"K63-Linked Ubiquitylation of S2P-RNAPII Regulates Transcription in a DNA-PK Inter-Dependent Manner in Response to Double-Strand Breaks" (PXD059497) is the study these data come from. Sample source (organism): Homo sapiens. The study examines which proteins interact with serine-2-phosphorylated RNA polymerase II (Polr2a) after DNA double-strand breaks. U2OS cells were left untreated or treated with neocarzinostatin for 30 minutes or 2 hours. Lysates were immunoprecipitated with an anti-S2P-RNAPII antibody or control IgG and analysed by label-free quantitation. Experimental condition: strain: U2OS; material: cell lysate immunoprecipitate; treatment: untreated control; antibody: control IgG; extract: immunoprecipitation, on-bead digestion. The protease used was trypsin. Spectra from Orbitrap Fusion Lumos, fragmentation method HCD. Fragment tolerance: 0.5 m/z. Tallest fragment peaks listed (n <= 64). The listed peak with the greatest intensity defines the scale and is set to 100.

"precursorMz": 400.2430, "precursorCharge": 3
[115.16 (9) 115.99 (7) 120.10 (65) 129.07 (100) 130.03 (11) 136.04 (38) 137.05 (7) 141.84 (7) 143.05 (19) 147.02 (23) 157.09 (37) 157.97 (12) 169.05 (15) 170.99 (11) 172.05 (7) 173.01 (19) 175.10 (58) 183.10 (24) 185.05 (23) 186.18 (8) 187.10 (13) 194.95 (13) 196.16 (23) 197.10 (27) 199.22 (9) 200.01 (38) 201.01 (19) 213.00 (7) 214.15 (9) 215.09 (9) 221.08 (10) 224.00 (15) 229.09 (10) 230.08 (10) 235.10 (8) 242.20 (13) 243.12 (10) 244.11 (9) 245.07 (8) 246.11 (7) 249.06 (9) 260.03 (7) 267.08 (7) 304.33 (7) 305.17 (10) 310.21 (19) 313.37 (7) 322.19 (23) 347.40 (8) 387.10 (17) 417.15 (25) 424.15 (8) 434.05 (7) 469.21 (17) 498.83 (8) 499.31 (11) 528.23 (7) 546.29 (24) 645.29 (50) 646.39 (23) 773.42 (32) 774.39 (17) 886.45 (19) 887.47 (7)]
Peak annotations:
175.10 → y1 +R
417.15 → y3 +LE
546.29 → y4 +E
645.29 → y5 +V
773.42 → y6 +K
387.10 → y6(2+)
886.45 → y7 +L
185.05 → b2 +LA
528.23 → y4-H2O
157.09 → a2 or y1-H2O
646.39 → y5 iso1
774.39 → y6 iso1
887.47 → y7 iso1
Putative IDs: {"LAQLKVELER": 0.99}
Molecular formula: C53H95N15O16
Theoretical neutral mass: 1197.7081 Da
Mass error: -0.8 ppm
Matched intensity: 30%
From protein: Protein phosphatase 1 regulatory subunit 12C (PPP1R12C, Q9BZL4)
Location: 708-717